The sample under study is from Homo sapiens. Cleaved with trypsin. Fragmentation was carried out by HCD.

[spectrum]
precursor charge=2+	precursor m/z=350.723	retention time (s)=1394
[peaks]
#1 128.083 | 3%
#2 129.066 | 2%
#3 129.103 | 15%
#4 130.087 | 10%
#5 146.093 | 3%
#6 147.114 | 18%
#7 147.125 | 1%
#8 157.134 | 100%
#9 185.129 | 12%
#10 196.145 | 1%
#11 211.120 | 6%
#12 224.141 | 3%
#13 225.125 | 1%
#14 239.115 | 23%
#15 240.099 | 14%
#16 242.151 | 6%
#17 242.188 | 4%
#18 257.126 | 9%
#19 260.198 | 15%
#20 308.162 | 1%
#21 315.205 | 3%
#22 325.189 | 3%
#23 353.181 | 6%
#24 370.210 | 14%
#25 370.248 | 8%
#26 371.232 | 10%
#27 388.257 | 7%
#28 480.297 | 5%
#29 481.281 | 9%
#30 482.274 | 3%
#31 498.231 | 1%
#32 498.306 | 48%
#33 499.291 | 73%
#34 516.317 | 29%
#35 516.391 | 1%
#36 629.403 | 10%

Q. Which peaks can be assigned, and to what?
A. 129.103 = y1-H2O+ | 130.087 = y1-NH3+ | 147.114 = y1+ | 157.134 = a2+ | 185.129 = b2+ | 242.151 = int LQ | 242.188 = y2-H2O+ | 257.126 = int QQ | 260.198 = y2+ | 315.205 = y5++ | 370.210 = int LQQ | 370.248 = y3-H2O+ | 371.232 = y3-NH3+ | 388.257 = y3+ | 498.306 = y4-H2O+ | 499.291 = y4-NH3+ | 516.317 = y4+ | 629.403 = y5+

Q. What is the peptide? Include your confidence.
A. ALQQLK
How sure: 95%